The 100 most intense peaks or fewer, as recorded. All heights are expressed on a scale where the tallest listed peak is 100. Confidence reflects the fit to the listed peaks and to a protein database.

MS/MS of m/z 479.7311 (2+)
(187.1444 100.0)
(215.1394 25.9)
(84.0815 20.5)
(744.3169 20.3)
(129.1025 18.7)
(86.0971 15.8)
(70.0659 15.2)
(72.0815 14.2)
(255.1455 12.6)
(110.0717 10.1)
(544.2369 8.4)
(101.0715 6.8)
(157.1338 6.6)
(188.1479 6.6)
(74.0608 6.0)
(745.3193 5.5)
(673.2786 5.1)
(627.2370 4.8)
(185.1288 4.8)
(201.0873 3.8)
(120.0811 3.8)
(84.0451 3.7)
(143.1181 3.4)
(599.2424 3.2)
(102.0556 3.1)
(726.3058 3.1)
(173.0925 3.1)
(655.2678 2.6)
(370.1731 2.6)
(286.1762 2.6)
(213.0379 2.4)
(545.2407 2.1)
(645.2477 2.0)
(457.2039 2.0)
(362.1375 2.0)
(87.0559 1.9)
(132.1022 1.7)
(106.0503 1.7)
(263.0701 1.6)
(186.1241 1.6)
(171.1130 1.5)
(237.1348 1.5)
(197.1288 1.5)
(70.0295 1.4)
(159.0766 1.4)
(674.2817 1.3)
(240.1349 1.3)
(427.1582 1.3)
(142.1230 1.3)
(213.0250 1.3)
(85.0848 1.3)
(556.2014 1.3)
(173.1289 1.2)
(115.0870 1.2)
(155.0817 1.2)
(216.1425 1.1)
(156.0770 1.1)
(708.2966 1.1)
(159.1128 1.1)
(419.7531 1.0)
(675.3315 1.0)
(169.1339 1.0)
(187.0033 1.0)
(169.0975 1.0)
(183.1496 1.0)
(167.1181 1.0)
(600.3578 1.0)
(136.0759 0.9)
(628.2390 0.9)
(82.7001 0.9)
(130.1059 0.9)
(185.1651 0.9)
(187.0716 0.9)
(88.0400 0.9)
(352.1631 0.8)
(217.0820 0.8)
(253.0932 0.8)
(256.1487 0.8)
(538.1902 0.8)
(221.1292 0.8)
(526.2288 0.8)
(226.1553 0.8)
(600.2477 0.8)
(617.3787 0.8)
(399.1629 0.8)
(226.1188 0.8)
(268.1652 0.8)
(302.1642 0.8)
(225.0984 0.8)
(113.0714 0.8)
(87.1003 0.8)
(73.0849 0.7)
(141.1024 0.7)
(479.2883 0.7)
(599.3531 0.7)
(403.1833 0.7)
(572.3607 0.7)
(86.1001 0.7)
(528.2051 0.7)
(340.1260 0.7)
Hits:
1) TLAESSDHV: high, 99%
Formula: C39H63N11O17; Monoisotopic mass: 957.4403 Da; Precursor mass error: +7.6 ppm; Matched intensity: 68%; Cleavages seen: 6 of 8; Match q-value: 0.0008; Order not shown by the fragments: T1-L2, H8-V9
Annotated peaks: 72.0815 -> Imm-V | 73.0849 -> Imm-V isotope | 74.0608 -> a1 | 84.0451 -> Imm-E-18 | 86.0971 -> Imm-L/I | 87.1003 -> Imm-L/I isotope | 88.0400 -> Imm-D | 102.0556 -> Imm-E | 110.0717 -> Imm-H | 157.1338 -> int(LA-28) | 173.0925 -> int(AE-28) | 185.1288 -> int(LA) | 187.1444 -> a2 | 188.1479 -> a2 isotope | 197.1288 -> b2-18 | 201.0873 -> int(AE) | 215.1394 -> b2 | 216.1425 -> b2 isotope | 217.0820 -> int(ES) | 225.0984 -> int(DH-28) | 237.1348 -> y2-18 | 253.0932 -> int(DH) | 255.1455 -> y2 | 256.1487 -> y2 isotope | 268.1652 -> b3-18 | 286.1762 -> b3 | 340.1260 -> int(SDH) | 352.1631 -> y3-18 | 370.1731 -> y3 | 427.1582 -> int(SSDH) | 457.2039 -> y4 | 526.2288 -> y5-18 | 544.2369 -> y5 | 545.2407 -> y5 isotope | 655.2678 -> y6-18 | 673.2786 -> y6 | 674.2817 -> y6 isotope | 726.3058 -> y7-18 | 744.3169 -> y7 | 745.3193 -> y7 isotope

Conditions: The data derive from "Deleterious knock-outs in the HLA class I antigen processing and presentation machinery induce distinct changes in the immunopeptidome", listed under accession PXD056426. The sample analysed here came from Homo sapiens. Recorded for this sample: strain: HAP1; material: cultured cells; extract: HLA class I immunopeptides (W6/32 immunoprecipitation). Protease digestion: not performed. Setup: Q Exactive HF, HCD.